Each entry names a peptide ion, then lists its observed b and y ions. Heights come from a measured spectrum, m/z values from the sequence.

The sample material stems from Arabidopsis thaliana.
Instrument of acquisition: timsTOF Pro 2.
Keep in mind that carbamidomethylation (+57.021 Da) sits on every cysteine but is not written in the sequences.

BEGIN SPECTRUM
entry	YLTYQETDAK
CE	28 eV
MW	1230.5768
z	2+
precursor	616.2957
      peak_mz    norm. int.         label
-----------------------------------------
     1068.521            54            y9
      955.437           100            y8
      854.389            86            y7
      691.326            76            y6
      563.267            98            y5
      434.225            75            y4
      378.202            71            b3
END SPECTRUM

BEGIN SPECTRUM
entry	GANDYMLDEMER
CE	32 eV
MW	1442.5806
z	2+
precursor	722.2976
      peak_mz    norm. int.         label
-----------------------------------------
     1201.486            51            y9
     1086.459            66            y8
      923.396            76            y7
      792.356           100            y6
      765.324            80            b7
      679.272            83            y5
      652.240            81            b6
      564.245            35            y4
      521.199            76            b5
END SPECTRUM

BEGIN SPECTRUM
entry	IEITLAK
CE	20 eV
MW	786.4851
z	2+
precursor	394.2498
      peak_mz    norm. int.         label
-----------------------------------------
      674.408           100            y6
      545.366            54            y5
      432.282            38            y4
      331.234            50            y3
      243.134            41            b2
END SPECTRUM

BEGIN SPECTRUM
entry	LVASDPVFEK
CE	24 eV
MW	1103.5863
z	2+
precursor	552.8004
      peak_mz    norm. int.         label
-----------------------------------------
      991.509            29            y9
      892.441            77            y8
      829.445            71            b8
      821.404            76            y7
      682.377           100            b7
      619.345            64            y5
      486.256            67            b5
      423.224            51            y3
      284.197            92            b3
END SPECTRUM

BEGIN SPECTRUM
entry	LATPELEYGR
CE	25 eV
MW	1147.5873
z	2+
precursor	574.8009
      peak_mz    norm. int.         label
-----------------------------------------
     1035.510            53            y9
      964.473            27            y8
      863.426            69            y7
      766.373            67            y6
      637.330           100            y5
      524.246            58            y4
END SPECTRUM

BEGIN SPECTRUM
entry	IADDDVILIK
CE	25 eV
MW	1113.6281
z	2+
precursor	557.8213
      peak_mz    norm. int.         label
-----------------------------------------
     1001.551            37            y9
      968.530            32            b9
      930.514           100            y8
      855.446            93            b8
      815.487            45            y7
      742.362            81            b7
      700.460            30            y6
      629.278            43            b6
      486.365            50            y4
      415.182            43            b4
      373.281            50            y3
      300.155            34            b3
      260.197            55            y2
END SPECTRUM

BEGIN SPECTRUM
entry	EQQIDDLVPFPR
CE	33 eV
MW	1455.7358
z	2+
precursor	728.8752
      peak_mz    norm. int.         label
-----------------------------------------
     1199.642            44           y10
     1071.583             6            y9
      958.499            37            y8
      941.457            19            b8
      843.472            40            y7
      842.389            46            b7
      729.305            31            b6
      728.445            51            y6
      615.361            57            y5
      516.293           100            y4
      499.251            54            b4
      386.167            57            b3
      272.172            68            y2
      258.108            26            b2
END SPECTRUM

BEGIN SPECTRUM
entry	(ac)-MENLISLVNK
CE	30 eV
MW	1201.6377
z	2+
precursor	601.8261
      peak_mz    norm. int.         label
-----------------------------------------
     1029.594            56            y9
      900.551            50            y8
      786.508            46            y7
      673.424            47            y6
      643.312            55            b5
      560.340            79            y5
      530.228           100            b4
      473.308            60            y4
      417.144            33            b3
      360.224            46            y3
      303.101            73            b2
      261.156            59            y2
END SPECTRUM

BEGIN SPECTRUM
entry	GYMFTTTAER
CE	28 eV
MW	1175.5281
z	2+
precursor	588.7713
      peak_mz    norm. int.         label
-----------------------------------------
      956.451           100            y8
      825.410            88            y7
      678.342            93            y6
      577.294            84            y5
      476.246            61            y4
      352.133            90            b3
      304.162            76            y2
      221.092            56            b2
END SPECTRUM

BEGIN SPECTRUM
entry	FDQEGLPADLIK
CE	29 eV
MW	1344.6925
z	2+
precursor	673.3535
      peak_mz    norm. int.         label
-----------------------------------------
     1199.594            45           b11
     1086.510            47           b10
     1083.604            26           y10
      955.546            55            y9
      826.503            46            y8
      690.309            92            b6
      656.398            84            y6
      577.225            39            b5
      488.308            31            y4
      391.161            34            b3
      263.103           100            b2
      260.197            75            y2
END SPECTRUM

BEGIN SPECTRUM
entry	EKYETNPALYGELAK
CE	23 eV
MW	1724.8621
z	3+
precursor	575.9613
      peak_mz    norm. int.         label
-----------------------------------------
     1046.515            75            b9
      961.535            53            y9
      933.431            51            b8
      793.445            42            y7
      765.341           100            b6
      680.361            47            y6
      517.298           100            y5
      481.271            96          y9²⁺
      467.219            58          b8²⁺
END SPECTRUM

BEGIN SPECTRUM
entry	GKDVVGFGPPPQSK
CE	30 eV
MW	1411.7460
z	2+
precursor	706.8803
      peak_mz    norm. int.         label
-----------------------------------------
     1227.637            23           y12
     1179.616            23           b12
     1013.541            16           y10
      914.473           100            y9
      857.452             4            y8
      760.399            25            b8
      710.383            40            y7
      703.377            33            b7
      653.362            31            y6
      556.309            13            y5
      499.287            26            b5
      400.219            46            b4
      362.203            37            y3
      301.151            17            b3
END SPECTRUM